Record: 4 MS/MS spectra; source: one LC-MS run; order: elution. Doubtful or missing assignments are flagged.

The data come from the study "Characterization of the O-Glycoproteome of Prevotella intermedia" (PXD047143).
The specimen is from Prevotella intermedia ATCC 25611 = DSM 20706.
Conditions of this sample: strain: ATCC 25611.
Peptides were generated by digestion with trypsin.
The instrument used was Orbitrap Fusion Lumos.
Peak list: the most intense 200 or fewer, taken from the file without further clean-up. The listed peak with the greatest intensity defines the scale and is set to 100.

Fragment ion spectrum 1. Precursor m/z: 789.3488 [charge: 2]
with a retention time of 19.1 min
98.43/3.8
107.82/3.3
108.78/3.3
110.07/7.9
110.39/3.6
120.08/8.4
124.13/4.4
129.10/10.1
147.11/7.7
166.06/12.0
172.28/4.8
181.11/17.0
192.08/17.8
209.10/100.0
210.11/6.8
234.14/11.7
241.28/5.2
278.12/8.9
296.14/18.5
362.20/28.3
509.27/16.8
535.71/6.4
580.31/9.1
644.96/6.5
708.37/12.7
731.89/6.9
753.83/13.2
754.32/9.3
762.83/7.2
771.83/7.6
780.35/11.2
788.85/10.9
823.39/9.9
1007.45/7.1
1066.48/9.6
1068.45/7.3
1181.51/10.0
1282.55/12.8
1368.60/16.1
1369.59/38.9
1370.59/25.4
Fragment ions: H immonium = 110.07; F immonium = 120.08; y1-H2O = 129.10; y1 = 147.11; a2 = 181.11; b2 = 209.10; b2 isotope = 210.11; y2 = 234.14; b3-H2O = 278.12; b3 = 296.14; y4 = 362.20; y5 = 509.27; y6 = 580.31; y7 = 708.37; y14++ = 753.83; y14++ isotope = 754.32; parent-H2O++ = 780.35; y8 = 823.39; y10 = 1066.48; y11 = 1181.51; y12 = 1282.55; y13 = 1369.59; y13 isotope = 1370.59
Interpretation: AHSTDN[+0.9840]QDQAFGASK (prob. 0.65); alternatively AHSTDNQ[+0.9840]DQAFGASK (prob. 0.35)
Same sequence; the site is what is uncertain.
Measured neutral mass: 1576.683 Da

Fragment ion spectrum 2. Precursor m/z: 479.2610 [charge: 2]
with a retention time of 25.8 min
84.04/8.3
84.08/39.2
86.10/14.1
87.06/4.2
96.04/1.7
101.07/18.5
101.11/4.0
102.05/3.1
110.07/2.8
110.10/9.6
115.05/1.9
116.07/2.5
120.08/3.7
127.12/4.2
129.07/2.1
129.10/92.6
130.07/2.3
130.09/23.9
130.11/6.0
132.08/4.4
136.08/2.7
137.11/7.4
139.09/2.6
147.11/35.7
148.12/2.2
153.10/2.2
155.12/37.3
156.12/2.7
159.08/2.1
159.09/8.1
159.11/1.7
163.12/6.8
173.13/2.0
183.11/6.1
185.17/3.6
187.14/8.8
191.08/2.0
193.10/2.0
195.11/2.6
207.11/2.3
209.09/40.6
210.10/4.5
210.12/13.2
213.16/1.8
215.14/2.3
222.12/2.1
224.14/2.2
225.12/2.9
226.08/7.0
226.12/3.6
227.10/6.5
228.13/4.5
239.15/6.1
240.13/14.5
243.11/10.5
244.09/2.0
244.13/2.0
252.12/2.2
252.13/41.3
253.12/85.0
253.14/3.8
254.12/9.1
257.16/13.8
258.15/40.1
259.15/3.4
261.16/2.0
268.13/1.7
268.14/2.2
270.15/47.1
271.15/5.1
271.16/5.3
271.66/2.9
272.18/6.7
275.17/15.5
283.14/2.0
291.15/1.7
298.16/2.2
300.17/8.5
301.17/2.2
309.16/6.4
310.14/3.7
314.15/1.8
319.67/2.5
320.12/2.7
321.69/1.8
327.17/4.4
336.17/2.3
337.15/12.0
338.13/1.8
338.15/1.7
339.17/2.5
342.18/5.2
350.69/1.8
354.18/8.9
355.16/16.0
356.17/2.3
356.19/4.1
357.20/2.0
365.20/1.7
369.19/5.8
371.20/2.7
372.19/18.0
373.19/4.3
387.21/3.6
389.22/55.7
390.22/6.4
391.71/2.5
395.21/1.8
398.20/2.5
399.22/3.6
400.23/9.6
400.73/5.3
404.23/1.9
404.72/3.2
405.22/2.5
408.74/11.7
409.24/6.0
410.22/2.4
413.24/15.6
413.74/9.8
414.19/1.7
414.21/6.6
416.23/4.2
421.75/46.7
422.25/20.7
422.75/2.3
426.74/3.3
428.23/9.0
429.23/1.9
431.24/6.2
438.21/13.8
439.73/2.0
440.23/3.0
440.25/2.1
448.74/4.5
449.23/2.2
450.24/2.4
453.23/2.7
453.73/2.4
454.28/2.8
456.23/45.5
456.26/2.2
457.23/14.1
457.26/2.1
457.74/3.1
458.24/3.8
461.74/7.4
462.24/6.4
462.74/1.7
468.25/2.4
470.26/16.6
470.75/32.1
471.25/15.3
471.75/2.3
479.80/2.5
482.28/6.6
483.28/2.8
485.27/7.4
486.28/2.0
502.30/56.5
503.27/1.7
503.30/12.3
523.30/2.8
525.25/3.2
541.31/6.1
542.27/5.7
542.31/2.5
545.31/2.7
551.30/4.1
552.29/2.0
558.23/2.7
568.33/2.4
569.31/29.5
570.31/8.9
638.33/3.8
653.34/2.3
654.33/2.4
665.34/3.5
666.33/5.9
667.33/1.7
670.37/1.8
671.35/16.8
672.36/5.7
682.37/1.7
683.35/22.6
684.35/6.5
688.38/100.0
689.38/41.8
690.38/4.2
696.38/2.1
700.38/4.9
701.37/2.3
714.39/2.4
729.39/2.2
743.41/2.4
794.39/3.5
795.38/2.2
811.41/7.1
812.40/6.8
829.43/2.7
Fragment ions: Q-NH3 immonium = 84.04; K-NH3 immonium = 84.08; L/I immonium = 86.10; N immonium = 87.06; Q immonium = 101.07; K immonium = 101.11; y1-H2O = 129.10; y1-NH3 = 130.09; y1-H2O isotope = 130.11; y1 = 147.11; y1 isotope = 148.12; W immonium = 159.09; LN internal = 228.13; NQ internal = 243.11; b2-H2O = 252.13; b2-NH3 = 253.12; b2-H2O isotope = 253.14; b2-NH3 isotope = 254.12; y2-H2O = 257.16; y2-NH3 = 258.15; y2-NH3 isotope = 259.15; b2 = 270.15; b2 isotope = 271.15; WL-CO internal = 272.18; y2 = 275.17; WL internal = 300.17; WL internal isotope = 301.17; b5++ = 342.18; LNQ internal = 356.19; LNQ internal isotope = 357.20; y3-H2O = 371.20; y3-NH3 = 372.19; y3-NH3 isotope = 373.19; y3 = 389.22; y3 isotope = 390.22; y6-NH3++ = 400.23; y6-NH3++ isotope = 400.73; y6++ = 408.74; y6++ isotope = 409.24; WLN internal = 414.21; a3 = 428.23; a3 isotope = 429.23; b3-H2O = 438.21; b3 = 456.23; b3 isotope = 457.23; parent-H2O++ = 470.26; parent-NH3++ = 470.75; parent-NH3++ isotope = 471.25; parent-NH3++ 2nd isotope = 471.75; y4-NH3 = 485.27; y4-NH3 isotope = 486.28; y4 = 502.30; y4 isotope = 503.30; a4 = 541.31; WLNQ internal = 542.27; a4 isotope = 542.31; b4-H2O = 551.30; b4 = 569.31; b4 isotope = 570.31; b5-H2O = 665.34; b5-NH3 = 666.33; b5-NH3 isotope = 667.33; y5-NH3 = 671.35; y5-NH3 isotope = 672.36; b5 = 683.35; b5 isotope = 684.35; y5 = 688.38; y5 isotope = 689.38; y5 2nd isotope = 690.38; b6-NH3 = 794.39; b6 = 811.41
Interpretation: [+26.0157]-DKWLNQK (prob. 0.90)
PTMs: an acetaldehyde adduct on the N-terminus | Monoisotopic mass: 956.5080 Da | Mass error: -0.5 ppm | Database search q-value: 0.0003 | Measured neutral mass: 956.507 Da

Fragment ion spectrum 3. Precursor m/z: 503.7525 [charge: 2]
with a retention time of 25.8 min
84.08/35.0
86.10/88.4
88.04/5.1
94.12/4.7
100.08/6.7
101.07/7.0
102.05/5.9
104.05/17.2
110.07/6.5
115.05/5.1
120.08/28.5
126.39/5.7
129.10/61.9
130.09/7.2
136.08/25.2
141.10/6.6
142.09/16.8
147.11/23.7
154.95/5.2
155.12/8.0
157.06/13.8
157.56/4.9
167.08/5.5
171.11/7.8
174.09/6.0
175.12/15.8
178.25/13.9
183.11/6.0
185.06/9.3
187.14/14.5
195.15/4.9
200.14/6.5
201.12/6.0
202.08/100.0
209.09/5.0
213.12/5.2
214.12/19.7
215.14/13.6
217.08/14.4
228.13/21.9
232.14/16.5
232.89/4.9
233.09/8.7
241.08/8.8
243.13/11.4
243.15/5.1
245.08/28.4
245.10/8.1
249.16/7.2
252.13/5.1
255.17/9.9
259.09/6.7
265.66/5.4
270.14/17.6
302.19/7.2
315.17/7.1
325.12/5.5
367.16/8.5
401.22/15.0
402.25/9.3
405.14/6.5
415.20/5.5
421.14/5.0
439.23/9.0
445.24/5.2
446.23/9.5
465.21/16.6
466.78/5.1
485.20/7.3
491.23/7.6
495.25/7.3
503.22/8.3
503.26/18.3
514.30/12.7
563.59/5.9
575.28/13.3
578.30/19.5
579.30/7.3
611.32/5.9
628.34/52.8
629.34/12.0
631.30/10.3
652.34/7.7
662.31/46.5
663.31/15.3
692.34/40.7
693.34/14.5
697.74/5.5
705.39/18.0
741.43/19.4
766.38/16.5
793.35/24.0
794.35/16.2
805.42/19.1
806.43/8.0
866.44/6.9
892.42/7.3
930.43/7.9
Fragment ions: L/I immonium = 86.10; M immonium = 104.05; a2 = 174.09; y1 = 175.12; b2-NH3 = 185.06; b2 = 202.08; b3 = 315.17; y3-CH4SO = 401.22; y3 = 465.21; y4-CH4SO = 514.30; y4 = 578.30; y4 isotope = 579.30; y5-CH4SO = 628.34; y5-CH4SO isotope = 629.34; y5 = 692.34; y5 isotope = 693.34; y6-CH4SO = 741.43; y6 = 805.42; y6 isotope = 806.43
Interpretation: SNINLE[+14.0157]M[+15.9949]R (prob. 0.90)
PTMs: methylation on E6 and oxidation on M7 | Monoisotopic mass: 1005.4913 Da | Mass error: -0.9 ppm | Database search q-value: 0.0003 | Protein match: Phospho-N-acetylmuramoyl-pentapeptide-transferase (mraY, A0A2M8M9N1) | Measured neutral mass: 1005.490 Da

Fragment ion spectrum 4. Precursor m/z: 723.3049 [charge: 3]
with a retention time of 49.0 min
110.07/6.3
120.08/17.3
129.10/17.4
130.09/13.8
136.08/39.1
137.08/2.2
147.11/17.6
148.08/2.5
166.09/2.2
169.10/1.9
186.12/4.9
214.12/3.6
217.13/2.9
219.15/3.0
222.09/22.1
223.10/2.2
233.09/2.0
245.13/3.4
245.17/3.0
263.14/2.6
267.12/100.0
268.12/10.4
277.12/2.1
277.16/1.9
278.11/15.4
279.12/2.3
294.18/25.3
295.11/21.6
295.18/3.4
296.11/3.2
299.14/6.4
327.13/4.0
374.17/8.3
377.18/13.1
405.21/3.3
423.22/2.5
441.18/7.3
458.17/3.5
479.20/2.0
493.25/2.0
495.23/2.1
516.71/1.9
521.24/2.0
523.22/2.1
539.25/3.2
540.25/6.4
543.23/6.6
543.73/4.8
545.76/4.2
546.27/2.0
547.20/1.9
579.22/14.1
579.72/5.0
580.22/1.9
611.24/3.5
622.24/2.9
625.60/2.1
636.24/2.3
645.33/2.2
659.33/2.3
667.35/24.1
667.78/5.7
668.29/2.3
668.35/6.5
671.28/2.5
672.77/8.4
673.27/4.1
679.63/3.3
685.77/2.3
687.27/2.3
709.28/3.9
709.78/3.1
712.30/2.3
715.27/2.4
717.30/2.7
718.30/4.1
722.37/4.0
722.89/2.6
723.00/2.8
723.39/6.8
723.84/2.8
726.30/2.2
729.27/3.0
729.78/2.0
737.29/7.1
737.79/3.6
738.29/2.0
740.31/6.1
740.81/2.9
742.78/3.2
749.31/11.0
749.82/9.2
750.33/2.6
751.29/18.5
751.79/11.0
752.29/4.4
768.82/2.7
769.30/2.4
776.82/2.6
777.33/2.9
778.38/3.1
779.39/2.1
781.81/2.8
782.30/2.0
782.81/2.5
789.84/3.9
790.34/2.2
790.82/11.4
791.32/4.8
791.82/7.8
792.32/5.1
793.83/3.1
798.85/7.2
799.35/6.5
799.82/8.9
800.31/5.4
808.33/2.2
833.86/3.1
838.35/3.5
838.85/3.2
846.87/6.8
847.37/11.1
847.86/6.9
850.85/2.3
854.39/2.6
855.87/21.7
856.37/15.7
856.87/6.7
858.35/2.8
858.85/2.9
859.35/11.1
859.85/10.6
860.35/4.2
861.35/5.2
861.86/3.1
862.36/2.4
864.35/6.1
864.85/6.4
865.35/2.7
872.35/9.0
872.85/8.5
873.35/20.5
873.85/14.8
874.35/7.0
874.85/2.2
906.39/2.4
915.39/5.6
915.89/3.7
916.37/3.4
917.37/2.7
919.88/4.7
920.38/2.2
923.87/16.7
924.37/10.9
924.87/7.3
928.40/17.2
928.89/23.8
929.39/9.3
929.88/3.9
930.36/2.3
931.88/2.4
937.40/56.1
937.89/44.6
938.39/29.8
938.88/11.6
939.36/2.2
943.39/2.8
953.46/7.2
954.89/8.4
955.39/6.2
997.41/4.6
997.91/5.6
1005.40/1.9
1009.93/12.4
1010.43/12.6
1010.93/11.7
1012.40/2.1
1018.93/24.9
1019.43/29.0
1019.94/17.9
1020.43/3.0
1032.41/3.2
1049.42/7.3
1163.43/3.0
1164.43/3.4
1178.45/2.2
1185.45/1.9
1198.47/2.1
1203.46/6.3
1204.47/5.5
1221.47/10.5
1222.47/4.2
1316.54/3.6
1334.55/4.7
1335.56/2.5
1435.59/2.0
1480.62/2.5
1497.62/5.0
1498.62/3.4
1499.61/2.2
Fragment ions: F immonium = 120.08; y1-H2O = 129.10; y1-NH3 = 130.09; Y immonium = 136.08; Y immonium isotope = 137.08; y1 = 147.11; NV-CO internal = 186.12; NV internal = 214.12; PF-CO internal = 217.13; PF internal = 245.13; VY internal = 263.14; a2 = 267.12; a2 isotope = 268.12; FE internal = 277.12; y2-NH3 = 277.16; YN internal = 278.11; YN internal isotope = 279.12; y2 = 294.18; b2 = 295.11; y2 isotope = 295.18; b2 isotope = 296.11; YY-CO internal = 299.14; YY internal = 327.13; PFE internal = 374.17; YNV internal = 377.18; y3-H2O = 405.21; y3 = 423.22; YYN internal = 441.18; b3 = 458.17; PFEF internal = 521.24; YYNV internal = 540.25; y10++ = 611.24; y5 = 667.35; y11++ = 667.78; y11++ isotope = 668.29; y5 isotope = 668.35; b5 = 671.28; y16+++ = 679.63; parent-H2O+++ = 717.30; y12-H2O++ = 740.31; y12-H2O++ isotope = 740.81; y12++ = 749.31; y12++ isotope = 749.82; y13-H2O++ = 789.84; y13-H2O++ isotope = 790.34; y13++ = 798.85; y13++ isotope = 799.35; y14-H2O++ = 846.87; y14-NH3++ = 847.37; y14-NH3++ isotope = 847.86; y14++ = 855.87; y14++ isotope = 856.37; y14++ 2nd isotope = 856.87; y15-H2O++ = 928.40; y15-NH3++ = 928.89; y15++ = 937.40; y16-H2O++ = 1009.93; y16-H2O++ isotope = 1010.43; y16-H2O++ 2nd isotope = 1010.93; y16++ = 1018.93; y16++ isotope = 1019.43; y16++ 2nd isotope = 1019.94; y8-NH3 = 1032.41; y8 = 1049.42; y10-H2O = 1203.46; y10-H2O isotope = 1204.47; y10 = 1221.47; y10 isotope = 1222.47; y12 = 1497.62; y12 isotope = 1498.62; y12 2nd isotope = 1499.61
Interpretation: MYYNVYIGDNTEPFEFK plus a calcium ion in place of two protons (+37.947 Da), site not determined (prob. 0.90)
Measured neutral mass: 2166.893 Da